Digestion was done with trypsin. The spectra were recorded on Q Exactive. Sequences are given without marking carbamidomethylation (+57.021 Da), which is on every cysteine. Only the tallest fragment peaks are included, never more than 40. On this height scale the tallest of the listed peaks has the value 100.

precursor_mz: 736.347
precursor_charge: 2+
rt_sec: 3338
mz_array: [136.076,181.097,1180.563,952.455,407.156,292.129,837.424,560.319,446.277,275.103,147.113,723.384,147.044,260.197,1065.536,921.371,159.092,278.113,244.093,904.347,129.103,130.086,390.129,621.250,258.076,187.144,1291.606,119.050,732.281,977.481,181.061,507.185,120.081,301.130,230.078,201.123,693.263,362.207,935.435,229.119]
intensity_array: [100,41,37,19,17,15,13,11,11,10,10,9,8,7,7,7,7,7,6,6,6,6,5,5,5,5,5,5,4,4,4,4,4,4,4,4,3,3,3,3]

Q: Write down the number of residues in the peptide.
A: Its length is 11 residues.

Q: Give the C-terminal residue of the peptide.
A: Lysine, written K.

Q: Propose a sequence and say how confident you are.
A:
1. YQDLDNYNWIK (99%)

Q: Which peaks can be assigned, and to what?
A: Imm-Y 136.076; y9 1180.563; y7 952.455; b3 407.156; b2 292.129; y6 837.424; y4 560.319; y3 446.277; b2-NH3 275.103; y1 147.113; y5 723.384; y2 260.197; y8 1065.536; Imm-W 159.092; internal-NY 278.113; internal-QD 244.093; y1-H2O 129.103; y1-NH3 130.086; b3-NH3 390.129; y10-NH3 1291.606; b6-NH3 732.281; internal-DNYN 507.185; internal-NW 301.130; internal-DN 230.078; internal-DL-CO 201.123; y7-NH3 935.435; internal-DL 229.119

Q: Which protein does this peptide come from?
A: Urocanate hydratase (hutU, A0A0B7GRK8, Treponema phagedenis), residues 481 to 491.